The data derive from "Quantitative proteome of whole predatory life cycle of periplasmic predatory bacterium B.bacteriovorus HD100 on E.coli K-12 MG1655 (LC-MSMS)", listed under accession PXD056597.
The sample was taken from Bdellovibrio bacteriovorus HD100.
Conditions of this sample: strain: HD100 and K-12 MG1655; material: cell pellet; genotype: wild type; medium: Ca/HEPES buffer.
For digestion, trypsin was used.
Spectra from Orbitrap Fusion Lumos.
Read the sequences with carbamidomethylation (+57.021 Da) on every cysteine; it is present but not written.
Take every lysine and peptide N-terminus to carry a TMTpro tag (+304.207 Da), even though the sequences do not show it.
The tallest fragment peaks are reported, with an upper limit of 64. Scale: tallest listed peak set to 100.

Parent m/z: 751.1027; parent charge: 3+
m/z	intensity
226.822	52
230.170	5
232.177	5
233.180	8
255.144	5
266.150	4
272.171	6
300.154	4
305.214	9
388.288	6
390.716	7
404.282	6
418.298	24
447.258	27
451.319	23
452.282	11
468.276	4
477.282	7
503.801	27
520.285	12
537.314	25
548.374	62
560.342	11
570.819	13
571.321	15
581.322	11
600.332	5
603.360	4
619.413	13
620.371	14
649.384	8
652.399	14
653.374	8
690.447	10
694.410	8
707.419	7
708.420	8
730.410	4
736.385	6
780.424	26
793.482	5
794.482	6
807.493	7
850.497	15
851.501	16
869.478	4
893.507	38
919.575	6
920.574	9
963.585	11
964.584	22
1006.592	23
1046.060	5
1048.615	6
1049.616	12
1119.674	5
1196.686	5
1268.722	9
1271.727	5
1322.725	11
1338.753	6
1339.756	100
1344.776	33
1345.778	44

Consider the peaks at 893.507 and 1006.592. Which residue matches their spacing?
Spacing 113.085 -> leucine or isoleucine (L/I), residue mass 113.084.

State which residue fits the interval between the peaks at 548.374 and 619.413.
The difference is 71.039, which corresponds to alanine (A), residue mass 71.037.

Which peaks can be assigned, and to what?
mz,ion
451.319,y1
548.374,y2
619.413,y3
690.447,y4
404.282,b1
649.384,b4
780.424,b5
893.507,b6
1006.592,b7
1119.674,b8
300.154,int(LEG)
305.214,intact tag

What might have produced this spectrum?
VGSTMIILEGAGGAAAPK
Reliability: very high, 99%
Likely interfering peptide: FELVGIPPAPR/2 at m/z 750.45, with y2 272.171, y5 537.314, b2 581.322, b3 694.410, y7 707.419, b4 793.482, b5 850.497, y9 919.575, b6 963.585, y10 1048.615